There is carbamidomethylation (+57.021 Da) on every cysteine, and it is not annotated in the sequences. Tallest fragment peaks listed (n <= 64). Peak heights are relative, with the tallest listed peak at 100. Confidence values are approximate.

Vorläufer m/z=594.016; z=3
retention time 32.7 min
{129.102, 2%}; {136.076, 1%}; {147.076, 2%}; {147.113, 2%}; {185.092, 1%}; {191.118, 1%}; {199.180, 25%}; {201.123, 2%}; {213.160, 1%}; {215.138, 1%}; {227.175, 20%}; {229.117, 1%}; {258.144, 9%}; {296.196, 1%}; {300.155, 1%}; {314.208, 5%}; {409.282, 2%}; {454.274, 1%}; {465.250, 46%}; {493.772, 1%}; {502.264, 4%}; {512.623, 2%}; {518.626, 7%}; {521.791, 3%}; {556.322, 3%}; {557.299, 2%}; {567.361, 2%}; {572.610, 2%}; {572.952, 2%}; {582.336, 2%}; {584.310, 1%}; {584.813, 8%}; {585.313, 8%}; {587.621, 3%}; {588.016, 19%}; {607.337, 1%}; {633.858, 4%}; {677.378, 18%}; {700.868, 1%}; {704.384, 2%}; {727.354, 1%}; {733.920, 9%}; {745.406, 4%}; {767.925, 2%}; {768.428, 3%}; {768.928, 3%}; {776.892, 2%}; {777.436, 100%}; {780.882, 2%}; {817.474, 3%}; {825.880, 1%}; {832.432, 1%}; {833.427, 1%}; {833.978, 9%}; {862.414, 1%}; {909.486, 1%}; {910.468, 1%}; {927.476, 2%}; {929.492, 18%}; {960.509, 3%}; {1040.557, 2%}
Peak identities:
y1 147.113
y4 454.274
y5 567.361
y11^2+ 633.858
y12^2+ 677.378
y13^2+ 733.920
y14^2+ 777.436
y14^3+ 518.626
y15^2+ 833.978
y15^3+ 556.322
b2 227.175
b3 314.208
b11^2+ 607.337
b14^2+ 767.925
b15^2+ 817.474
y1-18 129.102
y14-18^2+ 768.428
y14-17^2+ 768.928
b3-18 296.196
b4-18 409.282
a2 199.180
parent-18^3+ 588.016
int(LS) 201.123
int(VL) 213.160
Suggested sequence: LLSLSTQKDQVLHAVK (very high)
Formula: C79H138N22O24 | Calculated mass: 1779.0254 Da | Share of listed intensity explained: 63% | Backbone bonds with an ion: 9 of 15 | Precursor neutral mass: 1779.026 Da | Residues whose order the peaks leave open: T6-V11, H13-A14

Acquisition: Acquired with HCD fragmentation. Origin: chemical peptide synthesis.